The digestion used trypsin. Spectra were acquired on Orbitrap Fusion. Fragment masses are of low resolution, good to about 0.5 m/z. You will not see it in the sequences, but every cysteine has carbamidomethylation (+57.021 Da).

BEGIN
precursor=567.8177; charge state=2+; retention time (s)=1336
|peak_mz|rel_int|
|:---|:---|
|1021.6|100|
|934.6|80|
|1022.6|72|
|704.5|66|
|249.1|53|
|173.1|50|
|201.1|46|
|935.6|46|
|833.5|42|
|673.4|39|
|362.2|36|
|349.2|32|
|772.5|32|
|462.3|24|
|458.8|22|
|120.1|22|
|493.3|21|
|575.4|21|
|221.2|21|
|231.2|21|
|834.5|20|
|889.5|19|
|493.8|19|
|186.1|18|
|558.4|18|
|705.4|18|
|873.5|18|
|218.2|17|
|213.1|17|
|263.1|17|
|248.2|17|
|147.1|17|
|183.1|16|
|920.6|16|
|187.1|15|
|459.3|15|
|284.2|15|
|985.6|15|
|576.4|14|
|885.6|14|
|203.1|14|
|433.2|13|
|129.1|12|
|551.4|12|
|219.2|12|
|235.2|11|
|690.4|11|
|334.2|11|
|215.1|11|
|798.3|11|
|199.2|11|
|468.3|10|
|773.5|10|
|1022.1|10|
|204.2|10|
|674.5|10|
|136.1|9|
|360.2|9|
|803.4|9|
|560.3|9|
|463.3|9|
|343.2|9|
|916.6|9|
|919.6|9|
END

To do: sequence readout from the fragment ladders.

Taking the precursor at m/z 567.8177 with its charge of 2+, we get a neutral mass of 1133.621 Da.

y ladder, starting at 19.018 for water plus a proton, read from the C-terminus:
y1 147.1: +128.1 = K/Q
y2 248.2: +101.1 = T
y3 349.2: +101.0 = T
y4 462.3: +113.1 = L/I
y5 575.4: +113.1 = L/I
y6 704.5: +129.1 = E
y7 833.5: +129.0 = E
y8 934.6: +101.1 = T
y9 1021.6: +87.0 = S
Delta (MH+ - last y): 113.0 = L/I

b ladder (N-terminus first), start = proton (1.007):
b2 201.1: +200.1 = a gap that may be A + E, or L/I + S, or T + V (this step gives no order)
b? 560.3: +359.2 = a gap of unknown composition
b? 673.4: +113.1 = L/I

Answer: the peptide is ISTEELLTTK, with calculated mass 1133.618 Da. Telling L from I or K from Q takes more than these masses.

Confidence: almost certain
Peak assignments: y9 = 1021.6 | y8 = 934.6 | y6 = 704.5 | a2 = 173.1 | b2 = 201.1 | y8 isotope = 935.6 | y7 = 833.5 | b6 = 673.4 | y3 = 349.2 | y4 = 462.3 | y5 = 575.4 | y2-NH3 = 231.2 | y7 isotope = 834.5 | y5-NH3 = 558.4 | y6 isotope = 705.4 | y2 = 248.2 | y1 = 147.1 | b2-H2O = 183.1 | b3-H2O = 284.2 | y1-H2O = 129.1 | b6 isotope = 674.5 | b5 = 560.3 | y4 isotope = 463.3